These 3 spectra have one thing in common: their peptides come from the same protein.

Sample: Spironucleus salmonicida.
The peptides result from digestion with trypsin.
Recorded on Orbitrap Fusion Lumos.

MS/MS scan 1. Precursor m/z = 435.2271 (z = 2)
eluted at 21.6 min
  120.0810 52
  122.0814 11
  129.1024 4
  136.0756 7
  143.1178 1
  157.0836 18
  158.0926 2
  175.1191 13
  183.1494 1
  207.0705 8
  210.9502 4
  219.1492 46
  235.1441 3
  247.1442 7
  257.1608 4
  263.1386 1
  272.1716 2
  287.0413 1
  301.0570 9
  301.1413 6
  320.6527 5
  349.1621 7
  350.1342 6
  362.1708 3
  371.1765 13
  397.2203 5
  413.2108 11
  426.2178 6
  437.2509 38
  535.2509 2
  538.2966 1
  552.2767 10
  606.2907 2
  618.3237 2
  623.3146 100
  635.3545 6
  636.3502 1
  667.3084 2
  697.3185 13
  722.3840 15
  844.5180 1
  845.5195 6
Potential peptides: {"FVADYVR": 0.90}
Ions assigned: {"y(5)": 623.3146, "Imm-F": 120.0810, "a(2)": 219.1492, "y(3)": 437.2509, "y(6)": 722.3840, "y(1)": 175.1191, "y(4)": 552.2767, "b(2)": 247.1442, "Imm-Y": 136.0756, "int(ADY)": 350.1342, "y(2)-NH3": 257.1608, "int(YV-CO)": 235.1441, "y(4)-NH3": 535.2509, "y(1)-NH3": 158.0926, "y(5)-NH3": 606.2907, "int(YV)": 263.1386}

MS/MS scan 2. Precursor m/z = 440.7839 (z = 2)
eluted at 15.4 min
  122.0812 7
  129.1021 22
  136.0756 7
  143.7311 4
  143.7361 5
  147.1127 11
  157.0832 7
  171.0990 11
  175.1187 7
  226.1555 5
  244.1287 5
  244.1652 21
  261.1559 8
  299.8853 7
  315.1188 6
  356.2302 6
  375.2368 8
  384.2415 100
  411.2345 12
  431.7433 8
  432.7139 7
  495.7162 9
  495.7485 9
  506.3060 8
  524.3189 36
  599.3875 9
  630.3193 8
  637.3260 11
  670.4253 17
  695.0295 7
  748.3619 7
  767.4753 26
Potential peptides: {"IPANKIPK": 0.99}
Ions assigned: {"y(7)++": 384.2415, "b(5)": 524.3189, "y(7)": 767.4753, "y(1)-H2O": 129.1021, "y(2)": 244.1652, "y(6)": 670.4253, "int(PANK)": 411.2345, "y(1)": 147.1127, "y(5)": 599.3875, "b(5)-H2O": 506.3060, "int(NKI)": 356.2302, "y(2)-H2O": 226.1555}

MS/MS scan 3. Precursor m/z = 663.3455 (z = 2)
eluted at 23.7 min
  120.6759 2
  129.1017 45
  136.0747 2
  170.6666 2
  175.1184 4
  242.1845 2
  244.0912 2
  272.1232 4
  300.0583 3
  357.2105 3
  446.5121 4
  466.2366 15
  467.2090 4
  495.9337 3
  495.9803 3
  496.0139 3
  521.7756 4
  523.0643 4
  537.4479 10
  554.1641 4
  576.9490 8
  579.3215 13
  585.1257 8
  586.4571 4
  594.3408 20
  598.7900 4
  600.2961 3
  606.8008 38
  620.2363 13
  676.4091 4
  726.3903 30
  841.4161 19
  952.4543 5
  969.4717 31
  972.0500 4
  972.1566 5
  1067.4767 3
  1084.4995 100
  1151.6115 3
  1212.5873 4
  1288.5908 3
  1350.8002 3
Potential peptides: {"IKDQDFLGAYR": 0.99}
Ions assigned: {"y(9)": 1084.4995, "y(10)++": 606.8008, "y(8)": 969.4717, "y(6)": 726.3903, "y(7)": 841.4161, "y(4)": 466.2366, "y(5)": 579.3215, "y(8)-NH3": 952.4543, "y(1)": 175.1184, "y(10)": 1212.5873, "y(9)-NH3": 1067.4767, "b(3)": 357.2105, "b(5)": 600.2961, "int(DQ)": 244.0912, "b(2)": 242.1845, "Imm-Y": 136.0747}

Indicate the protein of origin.
Sulfide dehydrogenase (SS50377_19044, V6LCE2).

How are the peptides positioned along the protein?
IPANKIPK (328-335), IKDQDFLGAYR (396-406), FVADYVR (455-461).

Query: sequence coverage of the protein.
The peptides include 26 of the 829 residues of the protein (3%).